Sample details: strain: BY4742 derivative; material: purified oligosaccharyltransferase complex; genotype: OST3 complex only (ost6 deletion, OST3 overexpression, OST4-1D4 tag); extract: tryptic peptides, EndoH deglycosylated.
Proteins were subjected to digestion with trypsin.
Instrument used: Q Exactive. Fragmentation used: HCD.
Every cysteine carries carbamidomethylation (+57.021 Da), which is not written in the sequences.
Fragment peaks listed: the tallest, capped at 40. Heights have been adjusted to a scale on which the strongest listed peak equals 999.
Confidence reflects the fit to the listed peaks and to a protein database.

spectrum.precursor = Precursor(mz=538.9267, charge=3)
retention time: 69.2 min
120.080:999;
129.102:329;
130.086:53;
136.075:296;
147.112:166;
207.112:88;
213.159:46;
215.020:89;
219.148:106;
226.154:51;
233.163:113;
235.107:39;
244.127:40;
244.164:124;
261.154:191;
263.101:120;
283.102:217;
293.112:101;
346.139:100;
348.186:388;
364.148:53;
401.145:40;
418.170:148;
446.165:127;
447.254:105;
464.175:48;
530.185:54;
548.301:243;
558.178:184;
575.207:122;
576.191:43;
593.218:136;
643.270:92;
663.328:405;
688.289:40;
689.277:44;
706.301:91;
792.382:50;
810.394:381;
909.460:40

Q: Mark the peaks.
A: 147.112 is y1 +K, 261.154 is y2 +N, 348.186 is y3 +S, 447.254 is y4 +V, 548.301 is y5 +T, 663.328 is y6 +D, 810.394 is y7 +F, 909.460 is y8 +V, 464.175 is b4, 593.218 is b5 +E, 706.301 is b6 +I, 129.102 is y1-18, 130.086 is y1-17, 244.127 is y2-17, 792.382 is y7-18, 283.102 is b3-18, 446.165 is b4-18, 575.207 is b5-18, 576.191 is b5-17, 688.289 is b6-18, 689.277 is b6-17, 213.159 is int IV, 235.107 is int FD-28, 263.101 is int FD, 293.112 is int YE, 346.139 is int FDT-18, 364.148 is int FDT, 120.080 is imm(F), 136.075 is imm(Y)

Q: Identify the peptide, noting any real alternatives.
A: EGNYEIVFDTVSNK
Probability: 99%
Alternatives: -

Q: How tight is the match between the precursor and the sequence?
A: Expected m/z 538.9264; deviation +0.6 ppm.

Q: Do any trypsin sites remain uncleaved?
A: Missed sites: 0.